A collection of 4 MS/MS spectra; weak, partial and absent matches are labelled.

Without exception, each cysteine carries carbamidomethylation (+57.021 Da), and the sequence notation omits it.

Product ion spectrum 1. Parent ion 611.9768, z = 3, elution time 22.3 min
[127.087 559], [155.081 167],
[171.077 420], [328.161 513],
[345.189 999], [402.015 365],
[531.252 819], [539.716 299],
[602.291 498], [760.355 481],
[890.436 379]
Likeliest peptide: GPP(+15.99)GPQGLP(+15.99)GLAGTAGEP(+15.99)GR - 35%
Fragment ions: 127.087 a2 | 155.081 b2 | 171.077 int P(+15.99)G | 328.161 y3-NH3 | 345.189 y3 | 531.252 y5 | 602.291 y6 | 760.355 y8 | 890.436 b10

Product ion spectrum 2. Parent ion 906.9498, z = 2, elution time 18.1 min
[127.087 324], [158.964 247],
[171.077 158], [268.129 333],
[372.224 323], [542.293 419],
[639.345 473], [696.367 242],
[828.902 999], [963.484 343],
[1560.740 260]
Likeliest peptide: VGPP(+15.99)GPSGNAGPP(+15.99)GPP(+15.99)GPAGK - 30%
Fragment ions: 171.077 int P(+15.99)G | 268.129 int GPP(+15.99) | 372.224 y4 | 542.293 y6 | 639.345 y7 | 696.367 y8 | 828.902 y19++ | 963.484 y11

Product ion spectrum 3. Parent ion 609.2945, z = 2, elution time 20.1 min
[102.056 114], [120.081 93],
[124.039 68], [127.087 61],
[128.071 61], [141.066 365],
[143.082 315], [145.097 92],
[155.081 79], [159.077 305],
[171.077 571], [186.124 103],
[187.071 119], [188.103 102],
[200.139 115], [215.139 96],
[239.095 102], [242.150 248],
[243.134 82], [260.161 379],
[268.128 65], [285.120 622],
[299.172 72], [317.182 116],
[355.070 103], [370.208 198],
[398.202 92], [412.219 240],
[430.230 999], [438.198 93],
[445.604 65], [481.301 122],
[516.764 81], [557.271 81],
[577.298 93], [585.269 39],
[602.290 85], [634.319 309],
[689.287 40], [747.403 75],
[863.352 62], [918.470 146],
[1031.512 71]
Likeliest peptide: GEP(+15.99)GNIGFP(+15.99)GP(+15.99)K - 75%
Fragment ions: 102.056 imm E | 120.081 imm F | 159.077 a2 | 187.071 b2 | 242.150 y2-H2O | 243.134 y2-NH3 | 260.161 y2 | 285.120 int P(+15.99)GN | 299.172 y3-H2O | 317.182 y3 | 398.202 int P(+15.99)GNI | 412.219 y4-H2O | 430.230 y4 | 577.298 y5 | 602.290 int P(+15.99)GNIGF | 634.319 y6 | 747.403 y7 | 918.470 y9 | 1031.512 y10

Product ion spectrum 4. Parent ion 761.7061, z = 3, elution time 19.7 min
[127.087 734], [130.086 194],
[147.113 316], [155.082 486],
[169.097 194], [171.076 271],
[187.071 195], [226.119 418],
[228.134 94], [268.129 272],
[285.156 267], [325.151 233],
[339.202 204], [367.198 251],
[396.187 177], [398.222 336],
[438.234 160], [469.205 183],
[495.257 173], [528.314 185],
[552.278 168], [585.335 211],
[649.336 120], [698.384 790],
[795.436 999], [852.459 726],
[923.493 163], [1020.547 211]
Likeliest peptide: GEGGPP(+15.99)GVAGPP(+15.99)GGSGPAGPP(+15.99)GPQGVK - 30%
Fragment ions: 127.087 int GP-CO | 130.086 y1-NH3 | 147.113 y1 | 155.082 int GP | 169.097 int PA | 171.076 int P(+15.99)G | 187.071 b2 | 226.119 int PQ | 228.134 int GVA | 268.129 int GPP(+15.99) | 285.156 int QGV | 325.151 int GGPP(+15.99) | 367.198 int PP(+15.99)GV | 396.187 int P(+15.99)GPQ | 398.222 y8++ | 438.234 int PP(+15.99)GVA | 469.205 int PP(+15.99)GGSG | 495.257 int PP(+15.99)GVAG | 528.314 y5 | 552.278 int P(+15.99)GPQGV | 585.335 y6 | 698.384 y7 | 795.436 y8 | 852.459 y9 | 923.493 y10 | 1020.547 y11

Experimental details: The sample originates from Homo sapiens. Human Achilles (energy storing) and anterior tibialis (positional) tendons from middle-aged and old donors were compared. Interfascicular matrix and fascicle regions were laser-captured separately for proteomics to test whether Achilles IFM is specialised and changes with ageing. Protease used: trypsin. MS used: Q Exactive.